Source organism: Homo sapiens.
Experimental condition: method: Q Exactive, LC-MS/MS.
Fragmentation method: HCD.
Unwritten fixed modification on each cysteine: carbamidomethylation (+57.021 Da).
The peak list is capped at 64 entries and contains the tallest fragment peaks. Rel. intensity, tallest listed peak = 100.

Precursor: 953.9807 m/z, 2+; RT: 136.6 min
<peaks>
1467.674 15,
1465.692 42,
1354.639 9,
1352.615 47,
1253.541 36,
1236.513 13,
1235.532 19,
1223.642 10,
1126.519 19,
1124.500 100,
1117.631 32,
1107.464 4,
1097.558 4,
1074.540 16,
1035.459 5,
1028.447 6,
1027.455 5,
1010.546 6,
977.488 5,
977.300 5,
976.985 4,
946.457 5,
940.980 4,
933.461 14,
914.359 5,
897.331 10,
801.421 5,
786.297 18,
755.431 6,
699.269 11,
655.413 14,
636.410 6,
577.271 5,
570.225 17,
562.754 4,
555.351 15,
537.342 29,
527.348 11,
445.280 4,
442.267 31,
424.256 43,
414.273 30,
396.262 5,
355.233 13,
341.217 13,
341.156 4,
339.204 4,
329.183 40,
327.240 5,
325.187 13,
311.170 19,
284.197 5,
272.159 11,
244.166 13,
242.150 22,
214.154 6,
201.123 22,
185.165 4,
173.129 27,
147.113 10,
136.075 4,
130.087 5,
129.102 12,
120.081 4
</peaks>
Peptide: TVAGIIVEPIQSEGGDNHA - confident, 99%
Modified residues: none | Precursor mass error: +1.9 ppm
What each peak is: y3 +NHA (341.156); y6 +GGD (570.225); y7 +E (699.269); y8 +S (786.297); y9 +Q (914.359); y10 +I (1027.455); y11 +P (1124.500); y11²⁺ (562.754); y12 +E (1253.541); y13 +V (1352.615); y14 +I (1465.692); b2 +TV (201.123); b3 +A (272.159); b4 +G (329.183); b5 +I (442.267); b6 +I (555.351); y9-NH3 (897.331); y11-NH3 (1107.464); y12-H2O (1235.532); y12-NH3 (1236.513); b4-H2O (311.170); b5-H2O (424.256); b6-H2O (537.342); b7-H2O (636.410); a2 (173.129); a3 (244.166); a5 (414.273); IQ-CO internal (214.154); IQ internal (242.150); GII internal (284.197); PIQ internal (339.204); VAGI internal (341.217); AGII internal (355.233)